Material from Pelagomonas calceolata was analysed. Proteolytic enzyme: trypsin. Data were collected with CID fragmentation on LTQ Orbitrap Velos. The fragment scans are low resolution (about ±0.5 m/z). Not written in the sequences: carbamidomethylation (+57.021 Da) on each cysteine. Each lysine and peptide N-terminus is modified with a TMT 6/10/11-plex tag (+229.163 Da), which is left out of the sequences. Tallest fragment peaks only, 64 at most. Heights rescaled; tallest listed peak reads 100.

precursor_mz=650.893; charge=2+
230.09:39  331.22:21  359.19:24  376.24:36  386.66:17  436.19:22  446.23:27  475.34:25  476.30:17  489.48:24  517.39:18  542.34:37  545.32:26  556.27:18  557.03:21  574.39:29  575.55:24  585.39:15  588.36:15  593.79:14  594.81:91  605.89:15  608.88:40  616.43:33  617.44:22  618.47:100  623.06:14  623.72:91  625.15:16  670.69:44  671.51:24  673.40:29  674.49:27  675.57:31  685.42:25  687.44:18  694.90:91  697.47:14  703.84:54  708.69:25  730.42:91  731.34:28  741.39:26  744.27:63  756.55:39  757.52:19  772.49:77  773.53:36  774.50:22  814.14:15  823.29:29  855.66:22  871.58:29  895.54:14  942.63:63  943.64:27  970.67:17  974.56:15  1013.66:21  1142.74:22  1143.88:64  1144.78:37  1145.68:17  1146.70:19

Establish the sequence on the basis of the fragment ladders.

Given a precursor m/z of 650.893 and a charge of 2+, the neutral mass equals 1299.771 Da.

y ladder as read from the C-terminus, with water plus a proton (19.018) as the base:
y? 685.42: +666.40 = a stretch of undetermined residues
y? 756.55: +71.13 = A
y? 855.66: +99.11 = V
y? 942.63: +86.97 = S
How far from the last y ion to MH+? 358.15 = E with the terminal +229.16

b ladder, starting at 1.007 for a proton, read from the N-terminus:
b2 446.23: +445.22 = a gap that fits D + T, or E + S, after taking off the terminal +229.16 (order open)
b3 545.32: +99.09 = V
b4 616.43: +71.11 = A
b5 673.40: +56.97 = G
b6 772.49: +99.09 = V
b7 871.58: +99.09 = V
b9 1013.66: +142.08 = a gap consistent with A + A
Spacing between the final b ion and MH+ minus water: 269.11 = a gap that fits L/I + R (order open)

Putting the steps together: ESVAGVV[142.08 Da][269.11 Da]. This is not a full sequence.

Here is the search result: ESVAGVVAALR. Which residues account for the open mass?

AA weighs 142.074, for the gap of 142.08.
LR weighs 269.185, for the gap of 269.11.
The whole peptide comes to 1299.771 Da, against 1299.771 measured.

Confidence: almost certain, 99%
Peak labels: 772.49 [b6], 942.63 [y10], 756.55 [y8], 773.53 [b6 isotope], 616.43 [b4], 673.40 [b5], 871.58 [b7], 943.64 [y10 isotope], 446.23 [b2], 545.32 [b3], 685.42 [y7], 359.19 [b1 or y3], 855.66 [y9], 331.22 [a1], 1013.66 [b9], 757.52 [y8 isotope], 517.39 [a3], 588.36 [a4]